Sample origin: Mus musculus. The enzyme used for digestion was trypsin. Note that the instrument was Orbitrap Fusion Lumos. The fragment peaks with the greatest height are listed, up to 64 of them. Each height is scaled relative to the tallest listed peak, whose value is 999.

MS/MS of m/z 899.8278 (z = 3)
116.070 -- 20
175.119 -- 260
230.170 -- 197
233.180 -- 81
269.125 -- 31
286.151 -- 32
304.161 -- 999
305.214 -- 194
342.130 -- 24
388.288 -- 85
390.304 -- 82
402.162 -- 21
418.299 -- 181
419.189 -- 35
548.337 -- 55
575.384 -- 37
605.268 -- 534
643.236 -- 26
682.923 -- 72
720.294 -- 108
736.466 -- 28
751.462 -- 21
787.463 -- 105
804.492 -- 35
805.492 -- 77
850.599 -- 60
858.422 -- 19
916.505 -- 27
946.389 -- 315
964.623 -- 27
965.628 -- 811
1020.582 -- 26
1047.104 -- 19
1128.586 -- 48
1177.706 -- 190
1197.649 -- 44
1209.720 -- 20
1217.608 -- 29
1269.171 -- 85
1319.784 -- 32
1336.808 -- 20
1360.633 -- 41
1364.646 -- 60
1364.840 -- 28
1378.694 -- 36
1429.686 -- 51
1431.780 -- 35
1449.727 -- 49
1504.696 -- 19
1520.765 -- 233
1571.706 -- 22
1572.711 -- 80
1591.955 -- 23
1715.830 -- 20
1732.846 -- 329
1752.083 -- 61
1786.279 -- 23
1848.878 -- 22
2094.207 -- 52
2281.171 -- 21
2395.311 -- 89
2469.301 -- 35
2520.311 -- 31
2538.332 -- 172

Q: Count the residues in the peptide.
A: Peptide length = 15 residues.

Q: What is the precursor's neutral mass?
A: 2696.462 Da, i.e. (m/z − 1.00728) × 3.

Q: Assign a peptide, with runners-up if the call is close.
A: [+304.2071]-IK[+304.2071]DPDAAK[+304.2071]PEDWDER
Confidence: firm

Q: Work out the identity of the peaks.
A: 175.119 y1; 286.151 y2-H2O; 304.161 y2; 305.214 whole tag; 342.130 int. PED; 390.304 a1; 402.162 y3-NH3; 418.299 b1; 419.189 y3; 548.337 int. K[+304.2071]D; 575.384 int. AAK[+304.2071]; 605.268 y4; 643.236 int. PEDWD; 720.294 y5; 787.463 int. PDAAK[+304.2071]; 850.599 b2; 946.389 y7; 965.628 b3; 1047.104 b11^2+; 1177.706 b5; 1197.649 b13^2+; 1319.784 b7; 1378.694 y8; 1449.727 y9; 1520.765 y10; 1715.830 y12-NH3; 1732.846 y12; 1752.083 b8

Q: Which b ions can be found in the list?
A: b1, b2, b3, b5, b7, b8, b11 and b13.

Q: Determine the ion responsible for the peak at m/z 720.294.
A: The ion y5 gives the peak at m/z 720.294; it corresponds to the last 5 residues (DWDER), charge 1+.

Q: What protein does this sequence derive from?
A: Calreticulin (Calr, P14211), residues 208 to 222.